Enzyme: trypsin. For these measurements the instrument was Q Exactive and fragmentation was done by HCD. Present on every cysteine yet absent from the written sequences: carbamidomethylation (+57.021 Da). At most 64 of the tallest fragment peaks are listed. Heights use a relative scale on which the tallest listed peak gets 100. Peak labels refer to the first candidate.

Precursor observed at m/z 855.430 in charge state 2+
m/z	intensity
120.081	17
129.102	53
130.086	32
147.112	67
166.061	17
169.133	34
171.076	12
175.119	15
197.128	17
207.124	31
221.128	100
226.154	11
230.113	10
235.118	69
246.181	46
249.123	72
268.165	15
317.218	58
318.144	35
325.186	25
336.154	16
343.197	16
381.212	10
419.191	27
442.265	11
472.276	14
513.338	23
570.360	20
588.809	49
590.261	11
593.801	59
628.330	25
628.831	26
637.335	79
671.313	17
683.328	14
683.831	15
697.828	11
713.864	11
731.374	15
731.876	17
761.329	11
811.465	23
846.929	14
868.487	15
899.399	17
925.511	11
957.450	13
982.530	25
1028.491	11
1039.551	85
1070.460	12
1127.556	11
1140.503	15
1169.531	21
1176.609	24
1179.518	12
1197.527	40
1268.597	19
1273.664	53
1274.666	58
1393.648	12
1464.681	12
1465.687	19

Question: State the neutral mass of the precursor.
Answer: The m/z less the proton mass (1.00728), all multiplied by 2, is 1708.845 Da.

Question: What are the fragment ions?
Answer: y1 +K 147.112, y2 +V 246.181, y3 +A 317.218, y5 +PV 513.338, y6 +G 570.360, y9 +PGS 811.465, y10 +G 868.487, y11 +G 925.511, y12 +G 982.530, y13 +G 1039.551, y14 +H 1176.609, y14 2+ 588.809, y15 +P 1273.664, y15 2+ 637.335, y17 2+ +ST 731.374, b2 +TF 249.123, b3 +S 336.154, b6 +TPH 671.313, b10 899.399, b13 +PGS 1140.503, b14 +G 1197.527, b16 +PV 1393.648, b17 +A 1464.681, y1-H2O 129.102, y1-NH3 130.086, y15-H2O 2+ 628.330, b3-H2O 318.144, b4-H2O 419.191, b14-H2O 1179.518, b14-H2O 2+ 590.261, a2 221.128, a14 1169.531, int(PV-CO) 169.133, int(PV) 197.128, int(PH-CO) 207.124, int(PH) 235.118, int(PVA) 268.165, int(GPVA) 325.186, imm. F 120.081, y15-H2O 2+ isotope 628.831, y17 2+ isotope 731.876, y15 isotope 1274.666, b17 isotope 1465.687

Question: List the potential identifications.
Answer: TFSTPHGGGGPGSGPVAVK
Probability correct: 99%